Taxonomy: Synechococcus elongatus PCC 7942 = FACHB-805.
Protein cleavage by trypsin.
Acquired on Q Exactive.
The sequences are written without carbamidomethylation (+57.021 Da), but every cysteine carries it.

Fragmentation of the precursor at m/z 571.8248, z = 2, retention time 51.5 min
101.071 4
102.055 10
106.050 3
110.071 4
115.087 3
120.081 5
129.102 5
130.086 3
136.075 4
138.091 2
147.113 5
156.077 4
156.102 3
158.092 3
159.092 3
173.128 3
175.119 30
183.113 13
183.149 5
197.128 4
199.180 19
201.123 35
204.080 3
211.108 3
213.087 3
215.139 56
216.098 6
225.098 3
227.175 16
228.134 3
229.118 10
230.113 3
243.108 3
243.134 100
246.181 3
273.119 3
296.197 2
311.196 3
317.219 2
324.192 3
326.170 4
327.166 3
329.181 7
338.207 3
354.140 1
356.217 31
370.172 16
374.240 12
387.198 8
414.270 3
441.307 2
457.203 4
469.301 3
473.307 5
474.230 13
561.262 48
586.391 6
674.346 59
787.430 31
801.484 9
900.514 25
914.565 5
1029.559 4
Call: LELLLSSPDR
How sure: 99%
Mods: none
Molecular formula: C50H87N13O17
Calculated monoisotopic mass: 1141.6343 Da
Bond coverage: 8 of 9
Cleavage: one end was not made by the enzyme
Labelled peaks:
102.055	imm. E
158.092	y1-NH3
173.128	int. LS-CO
175.119	y1
183.113	int. LS-H2O
199.180	int. LL-CO
201.123	int. LS
213.087	int. PD
215.139	a2
227.175	int. LL
243.134	b2
273.119	y2-NH3
338.207	b3-H2O
356.217	b3
370.172	y3-NH3
387.198	y3
441.307	a4
457.203	y4-NH3
469.301	b4
474.230	y4
561.262	y5
674.346	y6
787.430	y7
900.514	y8
1029.559	y9